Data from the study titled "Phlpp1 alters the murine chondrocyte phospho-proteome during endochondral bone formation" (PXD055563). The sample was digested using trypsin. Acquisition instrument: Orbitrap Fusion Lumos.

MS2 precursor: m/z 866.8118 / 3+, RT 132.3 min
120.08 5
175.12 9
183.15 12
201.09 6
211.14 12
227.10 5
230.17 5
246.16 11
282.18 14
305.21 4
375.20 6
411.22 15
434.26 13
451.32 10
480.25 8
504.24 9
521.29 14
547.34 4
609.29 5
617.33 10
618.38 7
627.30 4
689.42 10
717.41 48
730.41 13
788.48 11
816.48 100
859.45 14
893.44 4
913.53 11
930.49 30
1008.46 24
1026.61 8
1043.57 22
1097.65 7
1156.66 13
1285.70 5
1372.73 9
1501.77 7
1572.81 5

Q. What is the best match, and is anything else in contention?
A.
  [+304.2071]-ESPVVPLAESELLAEILEEAR | very high

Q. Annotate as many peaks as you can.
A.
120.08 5 unassigned
175.12 9 y1
183.15 12 int. PL-CO
201.09 6 int. AE
211.14 12 int. PL
227.10 5 unassigned
230.17 5 unassigned
246.16 11 y2
282.18 14 int. PLA
305.21 4 whole tag
375.20 6 y3
411.22 15 int. PLAE
434.26 13 b1
451.32 10 unassigned
480.25 8 unassigned
504.24 9 y4
521.29 14 b2
547.34 4 unassigned
609.29 5 unassigned
617.33 10 y5
618.38 7 unassigned
627.30 4 int. PLAESE
689.42 10 a4
717.41 48 b4
730.41 13 y6
788.48 11 a5
816.48 100 b5
859.45 14 y7
893.44 4 unassigned
913.53 11 b6
930.49 30 y8
1008.46 24 unassigned
1026.61 8 b7
1043.57 22 y9
1097.65 7 b8
1156.66 13 y10
1285.70 5 y11
1372.73 9 y12
1501.77 7 y13
1572.81 5 y14

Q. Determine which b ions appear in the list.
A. b1, b2, b4, b5, b6, b7 and b8.

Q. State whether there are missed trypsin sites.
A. None.

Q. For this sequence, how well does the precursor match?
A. From the calculated m/z, 866.8114, an error of +0.4 ppm follows.